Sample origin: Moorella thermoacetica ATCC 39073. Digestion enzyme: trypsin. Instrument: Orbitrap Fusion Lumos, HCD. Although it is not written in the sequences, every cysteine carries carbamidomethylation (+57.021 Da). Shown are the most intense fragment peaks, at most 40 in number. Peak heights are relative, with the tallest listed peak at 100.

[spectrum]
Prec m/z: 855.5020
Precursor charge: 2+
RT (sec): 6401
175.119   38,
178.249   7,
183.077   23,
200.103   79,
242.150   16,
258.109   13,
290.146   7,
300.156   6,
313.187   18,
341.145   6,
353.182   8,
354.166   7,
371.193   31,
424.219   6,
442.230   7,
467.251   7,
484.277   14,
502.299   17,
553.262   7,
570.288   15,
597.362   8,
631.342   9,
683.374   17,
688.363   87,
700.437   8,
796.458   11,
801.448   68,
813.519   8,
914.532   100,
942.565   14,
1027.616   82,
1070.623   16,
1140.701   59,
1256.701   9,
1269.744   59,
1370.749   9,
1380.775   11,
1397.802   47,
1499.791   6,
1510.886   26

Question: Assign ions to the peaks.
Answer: 175.119 is y1 | 183.077 is b2-NH3 | 200.103 is b2 | 242.150 is internal-QI | 258.109 is internal-QE | 290.146 is y2 | 300.156 is internal-LGE | 313.187 is b3 | 353.182 is internal-IQE-H2O | 371.193 is internal-IQE | 424.219 is b4-NH3 | 484.277 is internal-IQEL | 502.299 is y4 | 553.262 is b5-NH3 | 570.288 is b5 | 631.342 is y5 | 683.374 is b6 | 688.363 is y6 | 796.458 is b7 | 801.448 is y7 | 914.532 is y8 | 1027.616 is y9 | 1140.701 is y10 | 1269.744 is y11 | 1380.775 is y12-NH3 | 1397.802 is y12 | 1510.886 is y13

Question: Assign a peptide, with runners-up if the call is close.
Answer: AQIQELIILGELVDR
Estimated probability: 90%

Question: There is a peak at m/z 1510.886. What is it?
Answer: For m/z 1510.886, the assignment is y13: the last 13 residues (IQELIILGELVDR), charge 1+.